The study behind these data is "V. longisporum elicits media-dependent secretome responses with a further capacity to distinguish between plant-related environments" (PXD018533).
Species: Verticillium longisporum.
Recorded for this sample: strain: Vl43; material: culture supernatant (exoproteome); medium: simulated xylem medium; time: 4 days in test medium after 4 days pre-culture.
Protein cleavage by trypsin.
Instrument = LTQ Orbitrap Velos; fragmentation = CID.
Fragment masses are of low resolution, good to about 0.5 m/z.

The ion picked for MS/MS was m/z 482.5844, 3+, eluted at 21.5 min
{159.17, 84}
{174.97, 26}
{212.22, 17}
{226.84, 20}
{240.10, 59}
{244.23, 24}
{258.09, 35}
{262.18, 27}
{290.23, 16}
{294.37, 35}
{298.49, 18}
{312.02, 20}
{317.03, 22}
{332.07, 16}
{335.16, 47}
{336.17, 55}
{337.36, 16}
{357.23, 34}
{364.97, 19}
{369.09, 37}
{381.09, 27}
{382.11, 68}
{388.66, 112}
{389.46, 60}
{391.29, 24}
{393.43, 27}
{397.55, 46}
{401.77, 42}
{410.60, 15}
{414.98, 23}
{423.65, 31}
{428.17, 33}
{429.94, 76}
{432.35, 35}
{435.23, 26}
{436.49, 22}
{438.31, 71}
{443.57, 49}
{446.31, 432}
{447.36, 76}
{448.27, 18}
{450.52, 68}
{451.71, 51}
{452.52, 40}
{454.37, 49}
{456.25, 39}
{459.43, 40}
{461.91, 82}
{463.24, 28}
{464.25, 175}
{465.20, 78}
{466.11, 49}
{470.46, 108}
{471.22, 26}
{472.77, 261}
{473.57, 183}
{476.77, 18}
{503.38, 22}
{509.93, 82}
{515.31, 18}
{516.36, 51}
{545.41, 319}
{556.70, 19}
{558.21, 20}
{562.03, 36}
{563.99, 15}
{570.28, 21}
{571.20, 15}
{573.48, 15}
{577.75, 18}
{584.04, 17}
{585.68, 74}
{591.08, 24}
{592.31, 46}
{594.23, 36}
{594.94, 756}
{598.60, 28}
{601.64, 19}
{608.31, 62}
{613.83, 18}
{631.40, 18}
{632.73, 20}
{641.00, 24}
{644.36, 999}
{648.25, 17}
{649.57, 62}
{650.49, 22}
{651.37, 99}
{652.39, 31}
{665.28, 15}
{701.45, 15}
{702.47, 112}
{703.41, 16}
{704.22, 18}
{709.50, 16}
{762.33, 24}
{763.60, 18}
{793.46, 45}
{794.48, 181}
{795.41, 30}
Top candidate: GTVVATDHNQYIK - almost certain, 99%
PTMs: none
Elemental formula: C63H100N18O21
Precursor mass error: +0.2 ppm
Intensity explained: 35%
Neutral mass: 1444.731 Da
Residues whose order the peaks leave open: G1-T2, T6-K13
Peak assignments:
| m/z | ion |
|---|---|
| 644.36 | b7 or y11²⁺ |
| 594.94 | y10²⁺ |
| 545.41 | y9²⁺ |
| 159.17 | b2 |
| 509.93 | y8²⁺ |
| 258.09 | b3 |
| 357.23 | b4 |
| 428.17 | b5 |